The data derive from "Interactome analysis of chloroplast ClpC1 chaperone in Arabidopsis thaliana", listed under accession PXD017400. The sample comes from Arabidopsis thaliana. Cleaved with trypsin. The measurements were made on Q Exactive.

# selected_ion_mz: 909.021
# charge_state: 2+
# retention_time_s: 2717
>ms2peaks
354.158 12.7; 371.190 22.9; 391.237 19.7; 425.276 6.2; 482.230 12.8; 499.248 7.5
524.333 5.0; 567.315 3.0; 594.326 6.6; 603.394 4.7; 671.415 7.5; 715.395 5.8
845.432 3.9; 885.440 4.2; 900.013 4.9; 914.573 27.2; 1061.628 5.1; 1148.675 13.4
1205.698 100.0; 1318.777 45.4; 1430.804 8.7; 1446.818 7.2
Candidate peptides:
- QELQLGSFPTILVFPK	0.99
PTMs: none | Formula: C87H137N19O23 | Theoretical neutral mass: 1816.0135 Da | Observed mass: 1816.027 Da | Residues the ladder does not order: Q1-L3, P9-I11, L12-V13, F14-K16
Fragment annotation: 1205.698 y11, 1318.777 y12, 914.573 y8, 371.190 b3, 391.237 y3, 1148.675 y10, 482.230 b4-NH3, 499.248 b4, 671.415 internal PTILVF, 1446.818 y13, 594.326 b5-H2O, 425.276 internal PTIL, 715.395 y13-NH3++, 1061.628 y9, 900.013 parent-H2O++, 603.394 y5, 885.440 b8-H2O